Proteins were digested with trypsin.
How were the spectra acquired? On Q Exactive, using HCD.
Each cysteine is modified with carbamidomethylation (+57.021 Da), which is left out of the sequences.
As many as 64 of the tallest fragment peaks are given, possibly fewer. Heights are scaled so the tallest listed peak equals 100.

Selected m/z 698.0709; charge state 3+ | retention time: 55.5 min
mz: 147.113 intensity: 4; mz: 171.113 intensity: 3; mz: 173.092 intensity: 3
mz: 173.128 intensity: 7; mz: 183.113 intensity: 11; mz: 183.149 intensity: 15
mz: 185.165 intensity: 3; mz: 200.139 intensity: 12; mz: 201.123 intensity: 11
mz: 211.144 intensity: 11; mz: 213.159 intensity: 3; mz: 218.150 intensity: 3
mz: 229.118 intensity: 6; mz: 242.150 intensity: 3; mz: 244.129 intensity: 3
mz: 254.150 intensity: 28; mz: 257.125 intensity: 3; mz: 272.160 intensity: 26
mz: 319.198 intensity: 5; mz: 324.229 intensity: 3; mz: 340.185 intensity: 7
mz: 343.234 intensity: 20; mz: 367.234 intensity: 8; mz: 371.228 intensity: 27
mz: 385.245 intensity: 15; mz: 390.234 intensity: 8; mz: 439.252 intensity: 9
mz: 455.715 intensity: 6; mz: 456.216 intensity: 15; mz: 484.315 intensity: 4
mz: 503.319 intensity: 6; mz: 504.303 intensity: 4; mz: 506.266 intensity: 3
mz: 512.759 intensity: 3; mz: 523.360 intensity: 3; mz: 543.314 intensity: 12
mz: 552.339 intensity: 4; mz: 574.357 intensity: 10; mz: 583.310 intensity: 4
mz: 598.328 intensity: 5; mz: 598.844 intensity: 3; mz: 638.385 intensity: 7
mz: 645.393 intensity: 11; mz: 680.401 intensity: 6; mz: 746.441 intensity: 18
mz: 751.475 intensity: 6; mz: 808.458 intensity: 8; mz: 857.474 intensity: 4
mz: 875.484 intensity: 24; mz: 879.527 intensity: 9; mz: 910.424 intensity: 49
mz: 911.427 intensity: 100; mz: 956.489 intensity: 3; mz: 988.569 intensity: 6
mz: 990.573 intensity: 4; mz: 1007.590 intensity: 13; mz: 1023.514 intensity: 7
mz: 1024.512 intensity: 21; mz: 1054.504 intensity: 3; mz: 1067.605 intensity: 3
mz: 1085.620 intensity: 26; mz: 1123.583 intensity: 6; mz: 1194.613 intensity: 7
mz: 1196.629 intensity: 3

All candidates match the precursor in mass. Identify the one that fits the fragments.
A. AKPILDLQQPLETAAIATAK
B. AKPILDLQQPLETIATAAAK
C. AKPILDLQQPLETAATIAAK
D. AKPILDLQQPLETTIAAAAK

Selected: A, AKPILDLQQPLETAAIATAK. Series b and y, matched ions: 19 for A, 15 for B, 17 for C and 15 for D.

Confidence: 99%
Assigned peaks: 147.113 = y1 +K, 218.150 = y2 +A, 319.198 = y3 +T, 390.234 = y4 +A, 503.319 = y5 +I, 574.357 = y6 +A, 645.393 = y7 +A, 746.441 = y8 +T, 875.484 = y9 +E, 988.569 = y10 +L, 1085.620 = y11 +P, 543.314 = y11++, 200.139 = b2 +AK, 523.360 = b5 +PIL, 638.385 = b6 +D, 751.475 = b7 +L, 879.527 = b8 +Q, 1007.590 = b9 +Q, 504.303 = b9++, 201.123 = y2-NH3, 857.474 = y9-H2O, 1067.605 = y11-H2O, 183.113 = b2-NH3, 367.234 = b7-H2O++, 244.129 = int TAA, 324.229 = int PIL, 340.185 = int PLE, 439.252 = int PILD, 552.339 = int PILDL, 583.310 = int PLETAA, 680.401 = int PILDLQ